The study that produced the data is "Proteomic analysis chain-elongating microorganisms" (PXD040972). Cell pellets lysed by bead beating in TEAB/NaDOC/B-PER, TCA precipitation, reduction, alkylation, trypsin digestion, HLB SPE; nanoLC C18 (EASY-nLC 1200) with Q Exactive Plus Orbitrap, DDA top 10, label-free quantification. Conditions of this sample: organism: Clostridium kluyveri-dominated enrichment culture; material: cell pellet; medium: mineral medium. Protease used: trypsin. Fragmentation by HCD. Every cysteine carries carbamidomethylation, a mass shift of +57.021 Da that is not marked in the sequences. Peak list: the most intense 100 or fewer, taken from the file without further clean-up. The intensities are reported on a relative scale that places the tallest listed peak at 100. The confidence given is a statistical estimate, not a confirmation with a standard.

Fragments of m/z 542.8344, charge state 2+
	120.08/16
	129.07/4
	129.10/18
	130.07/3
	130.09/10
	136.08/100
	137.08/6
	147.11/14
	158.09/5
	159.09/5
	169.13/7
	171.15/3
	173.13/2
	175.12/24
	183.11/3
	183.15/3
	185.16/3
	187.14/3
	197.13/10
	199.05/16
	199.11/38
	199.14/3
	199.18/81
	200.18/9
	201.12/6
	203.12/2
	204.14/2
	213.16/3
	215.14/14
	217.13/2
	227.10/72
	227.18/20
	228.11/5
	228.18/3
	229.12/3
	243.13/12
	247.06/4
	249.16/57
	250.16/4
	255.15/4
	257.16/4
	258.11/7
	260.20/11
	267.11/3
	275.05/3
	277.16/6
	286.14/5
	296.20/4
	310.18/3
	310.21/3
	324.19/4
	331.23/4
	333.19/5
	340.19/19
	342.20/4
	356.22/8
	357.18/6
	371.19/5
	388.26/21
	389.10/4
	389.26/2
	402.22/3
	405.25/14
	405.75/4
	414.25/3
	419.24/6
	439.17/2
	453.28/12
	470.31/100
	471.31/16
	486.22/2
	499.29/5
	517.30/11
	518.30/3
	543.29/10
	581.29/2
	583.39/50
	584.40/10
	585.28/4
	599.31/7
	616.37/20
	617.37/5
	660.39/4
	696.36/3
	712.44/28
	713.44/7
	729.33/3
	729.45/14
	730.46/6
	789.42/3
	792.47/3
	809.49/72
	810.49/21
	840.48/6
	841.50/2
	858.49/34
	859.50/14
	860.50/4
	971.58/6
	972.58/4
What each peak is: 147.11 is y1, 260.20 is y2, 331.23 is y3, 388.26 is y4, 517.30 is y5, 616.37 is y6, 729.45 is y7, 858.49 is y8, 971.58 is y9, 227.18 is b2, 356.22 is b3, 129.10 is y1-H2O, 130.09 is y1-NH3, 499.29 is y5-H2O, 840.48 is y8-H2O, 199.18 is a2, 258.11 is int. EGA, 286.14 is int. VEG, 342.20 is int. EIV, 357.18 is int. VEGA, 371.19 is int. EGAL, 200.18 is a2 M+1, 228.18 is b2 M+1, 389.26 is y4 M+1, 518.30 is y5 M+1, 617.37 is y6 M+1, 730.46 is y7 M+1, 859.50 is y8 M+1, 860.50 is y8 M+2, 972.58 is y9 M+1
Candidate peptides:
1) IIEIVEGALK (0.99)
Elemental formula: C50H89N11O15; Calculated mass: 1083.6540 Da